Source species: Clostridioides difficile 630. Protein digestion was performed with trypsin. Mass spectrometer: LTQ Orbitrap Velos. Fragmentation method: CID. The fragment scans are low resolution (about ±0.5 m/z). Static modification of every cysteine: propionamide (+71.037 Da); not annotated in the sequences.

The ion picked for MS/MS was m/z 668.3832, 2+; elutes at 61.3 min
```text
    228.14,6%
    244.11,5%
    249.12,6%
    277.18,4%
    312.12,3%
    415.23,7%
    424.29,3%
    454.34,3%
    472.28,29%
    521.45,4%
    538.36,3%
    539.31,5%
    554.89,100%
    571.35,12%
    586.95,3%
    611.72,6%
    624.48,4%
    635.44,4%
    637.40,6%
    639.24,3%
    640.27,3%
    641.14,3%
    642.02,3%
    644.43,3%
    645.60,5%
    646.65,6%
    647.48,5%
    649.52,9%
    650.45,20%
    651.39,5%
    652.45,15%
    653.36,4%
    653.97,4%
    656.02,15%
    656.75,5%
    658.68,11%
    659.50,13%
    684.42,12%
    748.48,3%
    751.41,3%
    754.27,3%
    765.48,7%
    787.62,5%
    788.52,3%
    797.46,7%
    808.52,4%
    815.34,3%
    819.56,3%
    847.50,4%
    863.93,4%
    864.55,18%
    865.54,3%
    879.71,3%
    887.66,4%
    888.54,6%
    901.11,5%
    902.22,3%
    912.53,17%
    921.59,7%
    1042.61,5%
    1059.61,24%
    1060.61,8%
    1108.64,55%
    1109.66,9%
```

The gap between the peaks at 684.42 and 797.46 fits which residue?
Gap: 113.04 | Match: leucine or isoleucine (L/I) | Residue mass: 113.08

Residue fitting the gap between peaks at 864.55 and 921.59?
Here the gap is 57.04, a match for glycine (G) with its residue mass of 57.02.

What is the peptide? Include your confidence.
  INPVDIIVGPGNK	very strong

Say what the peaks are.
228.14,b2
244.11,y2-NH3
415.23,y4
424.29,b4
454.34,y5-H2O
472.28,y5
539.31,b5
554.89,y11++
571.35,y6
635.44,b6-NH3
652.45,b6
653.36,b6 isotope
659.50,p-H2O++
684.42,y7
748.48,b7-NH3
765.48,b7
797.46,y8
847.50,b8-NH3
864.55,b8
865.54,b8 isotope
912.53,y9
921.59,b9
1108.64,y11
1109.66,y11 isotope